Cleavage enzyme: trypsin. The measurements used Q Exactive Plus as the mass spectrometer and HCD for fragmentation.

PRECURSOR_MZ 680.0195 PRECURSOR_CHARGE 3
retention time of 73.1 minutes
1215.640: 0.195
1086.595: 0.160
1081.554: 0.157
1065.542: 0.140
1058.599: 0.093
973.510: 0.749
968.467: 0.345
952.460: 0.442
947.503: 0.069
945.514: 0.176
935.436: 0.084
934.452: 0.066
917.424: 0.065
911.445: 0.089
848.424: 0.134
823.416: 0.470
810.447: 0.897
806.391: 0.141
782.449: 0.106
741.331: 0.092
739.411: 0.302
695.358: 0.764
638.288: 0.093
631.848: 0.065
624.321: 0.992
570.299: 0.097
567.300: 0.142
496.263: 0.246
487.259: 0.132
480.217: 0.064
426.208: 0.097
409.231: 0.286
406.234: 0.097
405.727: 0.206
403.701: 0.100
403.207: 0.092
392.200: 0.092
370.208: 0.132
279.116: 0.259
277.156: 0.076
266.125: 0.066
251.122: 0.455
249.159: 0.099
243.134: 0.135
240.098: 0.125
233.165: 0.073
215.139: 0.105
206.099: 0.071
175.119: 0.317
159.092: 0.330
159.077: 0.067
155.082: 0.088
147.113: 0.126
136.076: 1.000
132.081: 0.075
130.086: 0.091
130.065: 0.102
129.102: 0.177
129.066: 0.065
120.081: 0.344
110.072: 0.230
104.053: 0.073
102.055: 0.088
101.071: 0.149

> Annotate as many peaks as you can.
imm. Q: 101.07
imm. E: 102.06
imm. H: 110.07
AG internal: 129.07
imm. Y: 136.08
AS internal: 159.08
y_1: 175.12
LE-CO internal: 215.14
LE internal: 243.13
YL-CO internal: 249.16
YL internal: 277.16
b_7^2: 370.21
y_3-NH3: 392.20
y_8-H2O^2: 403.21
y_8-NH3^2: 403.70
b_8^2: 405.73
y_3: 409.23
b_4: 426.21
b_9^2: 487.26
y_4: 496.26
y_5: 567.30
y_6: 624.32
y_7: 695.36
b_7: 739.41
a_8: 782.45
y_8-NH3: 806.39
b_8: 810.45
y_8: 823.42
y_9-H2O: 934.45
y_9-NH3: 935.44
a_9: 945.51
y_9: 952.46
b_9: 973.51
a_10: 1058.60
y_10: 1065.54
b_10: 1086.60
b_11: 1215.64

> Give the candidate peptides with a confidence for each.
1) GRPDSLLAYLEQAGASPHR - 99%

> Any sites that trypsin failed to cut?
No, none.

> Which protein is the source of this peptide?
Vacuolar protein sorting-associated protein 18 homolog (VPS18, Q9P253), residues 674 to 692.

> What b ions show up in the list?
b4, b7, b8, b9, b10 and b11.